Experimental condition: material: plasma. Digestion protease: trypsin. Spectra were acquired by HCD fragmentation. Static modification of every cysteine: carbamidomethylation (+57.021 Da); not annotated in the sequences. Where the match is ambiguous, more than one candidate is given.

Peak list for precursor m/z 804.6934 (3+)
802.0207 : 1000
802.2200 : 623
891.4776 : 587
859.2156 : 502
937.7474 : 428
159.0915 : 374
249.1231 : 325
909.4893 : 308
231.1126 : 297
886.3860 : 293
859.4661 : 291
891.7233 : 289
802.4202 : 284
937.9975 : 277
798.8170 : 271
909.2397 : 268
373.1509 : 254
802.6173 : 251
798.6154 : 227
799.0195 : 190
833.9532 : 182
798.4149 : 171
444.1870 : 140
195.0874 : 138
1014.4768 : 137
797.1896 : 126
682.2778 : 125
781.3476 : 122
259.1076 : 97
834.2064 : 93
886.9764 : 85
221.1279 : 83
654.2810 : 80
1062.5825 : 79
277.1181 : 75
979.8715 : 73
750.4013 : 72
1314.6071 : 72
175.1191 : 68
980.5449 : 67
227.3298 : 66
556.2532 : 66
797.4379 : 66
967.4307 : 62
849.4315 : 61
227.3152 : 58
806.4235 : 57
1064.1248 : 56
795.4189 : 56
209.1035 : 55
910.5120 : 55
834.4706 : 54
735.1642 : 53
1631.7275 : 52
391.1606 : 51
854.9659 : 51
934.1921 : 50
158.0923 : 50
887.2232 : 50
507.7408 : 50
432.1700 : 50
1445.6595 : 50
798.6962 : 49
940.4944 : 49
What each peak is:
  159.0915 Imm-W
  886.3860 y7
  799.0195 precursor-NH3^3
  195.0874 b2
  1014.4768 y8
  682.2778 b7
  781.3476 b8
  654.2810 a7
  1314.6071 y10
  175.1191 y1
  556.2532 y4
  967.4307 b9
  1631.7275 y12
  158.0923 y1-NH3
  507.7408 y8^2
  1445.6595 y11
  798.6962 precursor-H2O^3
Candidate: HGTDDGVVWMNWKGSWYSMR
Probability correct: 90%
Modifications: none
Elemental formula: C108H150N30O30S2
Explained intensity: 18%
Bonds covered: 9 of 19
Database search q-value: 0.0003
Residues the ladder does not order: H1-G2, T3-V7, N11-W12, G14-W16, Y17-M19